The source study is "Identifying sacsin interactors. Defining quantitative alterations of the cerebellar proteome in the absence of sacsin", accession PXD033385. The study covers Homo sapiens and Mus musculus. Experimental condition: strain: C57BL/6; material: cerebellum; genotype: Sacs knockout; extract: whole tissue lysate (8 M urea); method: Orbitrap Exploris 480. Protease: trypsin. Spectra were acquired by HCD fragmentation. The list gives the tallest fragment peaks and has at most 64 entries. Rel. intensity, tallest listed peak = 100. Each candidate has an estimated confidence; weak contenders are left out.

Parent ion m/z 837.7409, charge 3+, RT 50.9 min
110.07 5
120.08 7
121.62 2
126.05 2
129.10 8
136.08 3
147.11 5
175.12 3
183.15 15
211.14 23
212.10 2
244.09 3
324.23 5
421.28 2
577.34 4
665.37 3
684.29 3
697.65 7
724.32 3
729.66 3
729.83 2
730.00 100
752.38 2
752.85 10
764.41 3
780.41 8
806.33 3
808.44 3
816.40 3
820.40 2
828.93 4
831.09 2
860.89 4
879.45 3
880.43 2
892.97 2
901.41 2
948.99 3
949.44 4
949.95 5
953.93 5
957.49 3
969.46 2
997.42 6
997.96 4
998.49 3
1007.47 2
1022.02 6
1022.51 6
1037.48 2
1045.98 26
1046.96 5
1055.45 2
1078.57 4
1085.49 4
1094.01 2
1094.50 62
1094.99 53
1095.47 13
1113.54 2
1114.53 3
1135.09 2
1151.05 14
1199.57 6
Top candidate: IPLPPSWTDNPRDSGEGDTTSLR
Assignment confidence: 90%
Modified residues: none
Chemical formula: C107H167N31O39
Intensity explained: 56%
Bond coverage: 9 of 22
Observed mass: 2510.201 Da
Peak identities: 175.12 -> y(1), 183.15 -> a(2), 211.14 -> b(2), 244.09 -> int. GEG, 324.23 -> b(3), 421.28 -> b(4), 577.34 -> y(5), 730.00 -> y(20)+++, 752.85 -> y(14)++, 860.89 -> y(16)++, 953.93 -> y(17)++, 1037.48 -> y(19)-NH3++, 1045.98 -> y(19)++, 1085.49 -> y(20)-H2O++, 1094.50 -> y(20)++, 1151.05 -> y(21)++, 1199.57 -> y(22)++